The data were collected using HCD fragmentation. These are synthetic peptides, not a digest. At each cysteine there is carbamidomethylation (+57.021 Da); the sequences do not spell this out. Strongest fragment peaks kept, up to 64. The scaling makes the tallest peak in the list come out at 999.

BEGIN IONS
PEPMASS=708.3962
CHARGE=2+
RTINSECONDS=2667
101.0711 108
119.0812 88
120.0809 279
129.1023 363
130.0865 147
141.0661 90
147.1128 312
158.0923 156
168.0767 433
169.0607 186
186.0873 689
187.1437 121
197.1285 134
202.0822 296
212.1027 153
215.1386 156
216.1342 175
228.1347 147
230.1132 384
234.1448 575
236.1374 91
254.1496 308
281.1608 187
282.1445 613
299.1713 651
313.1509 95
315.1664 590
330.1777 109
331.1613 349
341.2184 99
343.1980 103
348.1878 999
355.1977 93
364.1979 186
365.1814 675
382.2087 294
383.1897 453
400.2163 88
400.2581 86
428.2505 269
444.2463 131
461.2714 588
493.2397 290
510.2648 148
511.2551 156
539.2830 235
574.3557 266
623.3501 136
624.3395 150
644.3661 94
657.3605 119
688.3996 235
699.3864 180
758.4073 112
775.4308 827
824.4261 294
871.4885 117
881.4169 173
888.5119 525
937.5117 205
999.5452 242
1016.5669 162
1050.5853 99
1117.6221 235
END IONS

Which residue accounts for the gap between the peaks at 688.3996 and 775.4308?
Spacing 87.0312 -> serine (S), residue mass 87.0320.

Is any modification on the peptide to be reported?
None to report.

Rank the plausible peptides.
QGLTQLSNLLNSK
How sure: 99%

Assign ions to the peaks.
a(1) 101.07, y(1)-H2O 129.10, y(1)-NH3 130.09, y(1) 147.11, a(2) 158.09, b(2)-H2O 168.08, b(2)-NH3 169.06, b(2) 186.09, int LT-CO 187.14, int LT-H2O 197.13, int SN 202.08, int TQ-H2O 212.10, int LT 215.14, y(2)-H2O 216.13, int NL 228.13, int TQ 230.11, y(2) 234.14, b(3)-H2O 281.16, b(3)-NH3 282.14, b(3) 299.17, int LSN 315.17, y(3)-H2O 330.18, y(3)-NH3 331.16, int NLL 341.22, int LTQ 343.20, y(3) 348.19, b(4)-H2O 382.21, b(4)-NH3 383.19, b(4) 400.22, int LSNL 428.25, y(4)-NH3 444.25, y(4) 461.27, b(5)-H2O 510.26, b(5)-NH3 511.26, y(5) 574.36, b(6)-H2O 623.35, b(6)-NH3 624.34, y(12)^2 644.37, y(6) 688.40, parent-H2O^2 699.39, y(7)-NH3 758.41, y(7) 775.43, b(8)-H2O 824.43, y(8)-NH3 871.49, y(8) 888.51, b(9)-H2O 937.51, y(9)-NH3 999.55, y(9) 1016.57, b(10)-H2O 1050.59, y(10) 1117.62

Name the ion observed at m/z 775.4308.
That's y(7) at m/z 775.4308, in other words the last 7 residues (SNLLNSK), charge 1+.

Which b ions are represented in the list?
b2, b3 and b4.

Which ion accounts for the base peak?
The m/z 348.1878 peak is y(3), meaning the last 3 residues (NSK), charge 1+.

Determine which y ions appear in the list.
y1, y2, y3, y4, y5, y6, y7, y8, y9, y10 and y12.